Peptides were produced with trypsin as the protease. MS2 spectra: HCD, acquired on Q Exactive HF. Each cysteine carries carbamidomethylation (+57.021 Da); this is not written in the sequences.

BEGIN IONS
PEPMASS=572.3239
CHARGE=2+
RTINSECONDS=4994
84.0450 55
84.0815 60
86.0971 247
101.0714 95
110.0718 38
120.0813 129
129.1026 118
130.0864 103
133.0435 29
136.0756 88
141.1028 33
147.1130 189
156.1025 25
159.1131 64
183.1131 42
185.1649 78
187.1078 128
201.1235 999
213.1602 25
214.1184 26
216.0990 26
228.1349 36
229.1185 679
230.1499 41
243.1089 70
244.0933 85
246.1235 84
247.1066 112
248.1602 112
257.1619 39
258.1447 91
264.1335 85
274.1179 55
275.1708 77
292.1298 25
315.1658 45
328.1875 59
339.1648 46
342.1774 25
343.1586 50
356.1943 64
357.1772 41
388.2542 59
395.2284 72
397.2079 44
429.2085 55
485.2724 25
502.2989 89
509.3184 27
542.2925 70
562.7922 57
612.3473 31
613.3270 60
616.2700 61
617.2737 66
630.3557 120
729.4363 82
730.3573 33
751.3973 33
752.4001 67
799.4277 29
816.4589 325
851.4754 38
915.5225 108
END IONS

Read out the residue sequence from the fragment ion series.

Precursor m/z 572.3239, charge 2+, neutral mass 1142.633 Da.

y-ion ladder, read starting at the C-terminus, from H2O plus a proton (19.018):
y1 147.1130: +128.0952 = K
y2 275.1708: +128.0578 = Q
y3 388.2542: +113.0834 = L/I
y4 502.2989: +114.0447 = N
y5 630.3557: +128.0568 = Q
y6 729.4363: +99.0806 = V
y7 816.4589: +87.0226 = S
y8 915.5225: +99.0636 = V
The last y ion falls 228.12 short of MH+, which corresponds to a gap that fits D + L/I, or E + V (order open)

The b-ion series, read from the N-terminus, with a start of 1.007 (one proton):
b2 229.1185: +228.1112 = a gap that fits D + L/I, or E + V, or M + P (order open)
b3 328.1875: +99.0690 = V

What the steps support is [gap 228.1112]VSVQNLQK; they leave the rest open. L is written for L/I.

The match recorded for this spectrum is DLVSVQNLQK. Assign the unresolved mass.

The gap of 228.1112 is DL, calculated 228.111.
Peptide mass: 1142.630 Da (calculated).

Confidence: near certain, 99%
Ions assigned:
84.0450,imm Q-NH3
84.0815,imm K-NH3
86.0971,imm L/I
101.0714,imm Q
129.1026,y1-H2O
130.0864,y1-NH3
147.1130,y1
159.1131,internal VS-CO
185.1649,internal LV-CO
187.1078,internal VS
201.1235,a2
213.1602,internal LV
228.1349,internal VQ
229.1185,b2
243.1089,internal QN
257.1619,y2-H2O
258.1447,y2-NH3
275.1708,y2
315.1658,internal SVQ
328.1875,b3
342.1774,internal VQN
356.1943,internal QNL
388.2542,y3
397.2079,b4-H2O
429.2085,internal SVQN
485.2724,y4-NH3
502.2989,y4
613.3270,y5-NH3
630.3557,y5
729.4363,y6
799.4277,y7-NH3
816.4589,y7
851.4754,b8-H2O
915.5225,y8